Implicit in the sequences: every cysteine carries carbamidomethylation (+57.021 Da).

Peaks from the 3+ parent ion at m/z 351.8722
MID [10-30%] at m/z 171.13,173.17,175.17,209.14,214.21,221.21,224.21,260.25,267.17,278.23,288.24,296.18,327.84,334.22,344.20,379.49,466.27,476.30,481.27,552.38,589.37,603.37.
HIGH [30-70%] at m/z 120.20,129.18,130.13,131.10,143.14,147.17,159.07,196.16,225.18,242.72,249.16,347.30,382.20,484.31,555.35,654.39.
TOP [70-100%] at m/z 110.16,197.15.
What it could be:
- QLSAVAHSLK - 99%
Chemical formula: C46H80N14O14 | Calculated monoisotopic mass: 1052.5978 Da | Precursor error: -2.9 ppm | Cleavages seen: 6 of 9 | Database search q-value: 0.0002
Fragment annotation: H immonium (110.16), y1-H2O (129.18), y1 (147.17), a2 (214.21), b2-H2O (224.21), b2-NH3 (225.18), y7^3+ or y4^2+ (242.72), y2 (260.25), y5^2+ (278.23), y6^2+ (327.84), y3 (347.30), b4-H2O (382.20), y4-H2O (466.27), b5-H2O (481.27), y4 (484.31), b6-H2O (552.38), y5 (555.35), y6 (654.39)

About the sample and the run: Conditions of this sample: organism: Salmonella enterica serovar Typhimurium; material: cells; medium: M9CA medium with glucose. Digestion was done with trypsin. The data come from Orbitrap Fusion Lumos. Fragment m/z values are accurate only to about 0.5.